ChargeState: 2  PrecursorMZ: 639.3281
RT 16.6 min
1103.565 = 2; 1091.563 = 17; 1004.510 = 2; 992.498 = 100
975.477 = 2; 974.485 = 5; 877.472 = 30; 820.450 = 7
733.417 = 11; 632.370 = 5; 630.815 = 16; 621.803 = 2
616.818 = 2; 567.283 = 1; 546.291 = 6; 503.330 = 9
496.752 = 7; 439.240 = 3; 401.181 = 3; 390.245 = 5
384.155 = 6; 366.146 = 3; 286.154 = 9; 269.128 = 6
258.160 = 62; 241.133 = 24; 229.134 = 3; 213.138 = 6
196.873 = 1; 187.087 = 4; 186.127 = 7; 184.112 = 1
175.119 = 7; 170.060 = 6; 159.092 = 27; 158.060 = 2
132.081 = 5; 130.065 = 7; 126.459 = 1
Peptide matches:
  WVDLM(ox)EKNVK: 65%
Observed mass: 1276.642 Da
Labelled peaks: 159.09 -> imm W; 258.16 -> a2; 286.15 -> b2; 401.18 -> b3; 439.24 -> y7 2+; 496.75 -> y8 2+; 546.29 -> y9 2+; 630.82 -> precursor-NH3 2+; 877.47 -> y7; 974.49 -> y8-H2O; 975.48 -> y8-NH3; 992.50 -> y8; 1091.56 -> y9

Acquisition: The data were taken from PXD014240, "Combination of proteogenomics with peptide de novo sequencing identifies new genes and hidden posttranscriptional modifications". Species: Sordaria macrospora. Recorded for this sample: strain: R19027 (wild type); genotype: wild type; genome: PRJNA391581; material: mycelium; time: 7 days; medium: BMM liquid medium; method: trypsin digestion, pH 8. Digestion protease: trypsin.